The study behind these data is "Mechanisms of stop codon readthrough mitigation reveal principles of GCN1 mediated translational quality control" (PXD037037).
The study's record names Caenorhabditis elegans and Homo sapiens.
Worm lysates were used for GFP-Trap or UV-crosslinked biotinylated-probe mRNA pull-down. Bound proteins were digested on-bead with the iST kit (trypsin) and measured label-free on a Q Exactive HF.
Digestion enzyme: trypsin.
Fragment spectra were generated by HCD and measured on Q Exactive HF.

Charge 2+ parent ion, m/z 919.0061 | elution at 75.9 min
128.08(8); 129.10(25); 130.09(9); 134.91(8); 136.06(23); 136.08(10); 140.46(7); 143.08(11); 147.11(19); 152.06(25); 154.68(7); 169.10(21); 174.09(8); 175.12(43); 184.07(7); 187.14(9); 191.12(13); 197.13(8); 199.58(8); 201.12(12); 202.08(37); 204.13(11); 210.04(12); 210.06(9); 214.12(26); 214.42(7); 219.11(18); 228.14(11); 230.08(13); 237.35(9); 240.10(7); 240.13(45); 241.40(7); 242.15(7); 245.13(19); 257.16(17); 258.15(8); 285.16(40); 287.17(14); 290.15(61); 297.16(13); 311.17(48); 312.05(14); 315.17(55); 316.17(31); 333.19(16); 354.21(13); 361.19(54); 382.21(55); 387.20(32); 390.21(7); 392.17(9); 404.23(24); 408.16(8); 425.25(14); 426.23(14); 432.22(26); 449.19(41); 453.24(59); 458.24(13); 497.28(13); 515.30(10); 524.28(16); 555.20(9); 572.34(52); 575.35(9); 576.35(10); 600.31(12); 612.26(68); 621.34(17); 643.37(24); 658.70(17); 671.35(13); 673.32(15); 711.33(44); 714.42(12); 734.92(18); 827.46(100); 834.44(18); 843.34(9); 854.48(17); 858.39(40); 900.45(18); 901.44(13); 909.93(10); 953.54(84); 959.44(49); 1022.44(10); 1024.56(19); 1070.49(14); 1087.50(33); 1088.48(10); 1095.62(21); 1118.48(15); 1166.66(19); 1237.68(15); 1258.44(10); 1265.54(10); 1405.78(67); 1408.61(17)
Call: FAAAAPAAAAAPAAAAPAAK[Carboxymethyl]K
Confidence in the match: 70%
Neutral mass: 1835.998 Da
Peak annotations: 147.11 y1 | 572.34 y5 | 643.37 y6 | 953.54 y10 | 1095.62 y12 | 1166.66 y13 | 1237.68 y14 | 1405.78 y16 | 219.11 b2 | 290.15 b3 | 361.19 b4 | 432.22 b5 | 671.35 b8 | 129.10 y1-18 | 130.09 y1-17 | 191.12 a2 | 333.19 a4 | 404.23 a5 | 214.12 int AAA | 240.13 int AAP | 285.16 int AAAA | 311.17 int AAAP | 382.21 int PAAAA | 453.24 int PAAAAA